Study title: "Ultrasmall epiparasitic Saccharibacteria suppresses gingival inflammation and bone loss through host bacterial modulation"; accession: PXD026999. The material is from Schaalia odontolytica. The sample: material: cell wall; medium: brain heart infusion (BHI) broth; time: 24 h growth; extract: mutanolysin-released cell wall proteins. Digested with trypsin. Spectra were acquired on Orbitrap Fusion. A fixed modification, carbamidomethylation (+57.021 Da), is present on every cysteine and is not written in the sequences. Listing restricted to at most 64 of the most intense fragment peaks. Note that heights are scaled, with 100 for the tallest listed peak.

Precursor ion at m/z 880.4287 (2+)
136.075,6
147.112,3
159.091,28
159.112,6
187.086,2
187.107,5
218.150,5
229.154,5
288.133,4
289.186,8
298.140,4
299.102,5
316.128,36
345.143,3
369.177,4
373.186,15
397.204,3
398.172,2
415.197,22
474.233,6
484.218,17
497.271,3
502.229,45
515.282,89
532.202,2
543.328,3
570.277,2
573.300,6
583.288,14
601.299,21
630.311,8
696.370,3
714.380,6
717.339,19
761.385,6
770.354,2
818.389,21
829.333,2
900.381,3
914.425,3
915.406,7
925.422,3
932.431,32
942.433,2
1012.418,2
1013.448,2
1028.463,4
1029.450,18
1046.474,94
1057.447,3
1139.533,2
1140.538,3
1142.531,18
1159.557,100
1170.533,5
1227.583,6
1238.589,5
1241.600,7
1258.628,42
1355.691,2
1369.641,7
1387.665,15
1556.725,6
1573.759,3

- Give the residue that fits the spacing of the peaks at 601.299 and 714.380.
  Gap 113.081: leucine or isoleucine (L/I), residue mass 113.084.

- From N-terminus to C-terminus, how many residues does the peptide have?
  16 amino acid residues.

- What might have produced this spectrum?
  SVWEVINNTSDPEAAK (confident, 99%)

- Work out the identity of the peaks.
  1159.557 y11
1046.474 y10
515.282 y5
502.229 b4
1258.628 y12
316.128 WE internal
932.431 y9
159.091 W immonium
415.197 VWE internal
818.389 y8
601.299 b5
717.339 y7
1142.531 y11-NH3
1029.450 y10-NH3
484.218 b4-H2O
1387.665 y13
373.186 b3
583.288 b5-H2O
289.186 y3
630.311 y6
1241.600 y12-NH3
915.406 y9-NH3
573.300 a5
474.233 a4
1556.725 y14-NH3
714.380 b6
159.112 a2
187.107 b2
218.150 y2
1028.463 y10-H2O
298.140 PEA internal
288.133 WE-CO internal
369.177 PEAA internal
147.112 y1
1573.759 y14
696.370 b6-H2O
497.271 y5-H2O
914.425 y9-H2O

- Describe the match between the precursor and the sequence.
  m/z calculated: 880.4285. Resulting error: +0.2 ppm.

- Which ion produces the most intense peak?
  m/z 1159.557, ion y11, the last 11 residues (INNTSDPEAAK), charge 1+.